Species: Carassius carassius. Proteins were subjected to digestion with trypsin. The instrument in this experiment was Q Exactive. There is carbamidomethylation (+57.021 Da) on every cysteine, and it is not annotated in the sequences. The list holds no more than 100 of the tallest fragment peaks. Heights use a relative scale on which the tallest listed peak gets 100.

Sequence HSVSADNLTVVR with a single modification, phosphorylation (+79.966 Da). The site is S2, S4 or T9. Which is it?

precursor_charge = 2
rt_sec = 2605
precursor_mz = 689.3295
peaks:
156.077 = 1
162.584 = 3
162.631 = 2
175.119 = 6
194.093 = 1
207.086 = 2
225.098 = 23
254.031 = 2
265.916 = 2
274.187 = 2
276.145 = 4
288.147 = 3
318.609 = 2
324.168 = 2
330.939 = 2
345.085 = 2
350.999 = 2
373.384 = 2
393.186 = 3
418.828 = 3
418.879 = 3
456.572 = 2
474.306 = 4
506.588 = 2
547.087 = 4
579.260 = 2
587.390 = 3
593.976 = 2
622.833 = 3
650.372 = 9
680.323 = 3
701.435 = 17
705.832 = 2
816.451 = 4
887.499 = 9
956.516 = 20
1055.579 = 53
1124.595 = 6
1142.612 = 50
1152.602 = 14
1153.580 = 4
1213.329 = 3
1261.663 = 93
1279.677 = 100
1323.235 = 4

The assignment to S4 agrees with b2 at 225.098, b3 at 324.168 and y10 at 1153.580, while the assignment to S2 does not. S4, not T9, is consistent with y4 at 474.306, y6 at 701.435 and y8 at 887.499. The site is S4, and the peptide is written HSVS(+79.97)ADNLTVVR.

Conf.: confident
Interpreted peaks:
* 175.119 = y1
* 274.187 = y2
* 474.306 = y4
* 587.390 = y5
* 701.435 = y6
* 816.451 = y7
* 887.499 = y8
* 1153.580 = y10
* 225.098 = b2
* 324.168 = b3
* 956.516 = y9-H3PO4
* 1055.579 = y10-H3PO4
* 1142.612 = y11-H3PO4
* 207.086 = b2-H2O
* 393.186 = b4-H3PO4
* 579.260 = b6-H3PO4
* 680.323 = prec-H2O++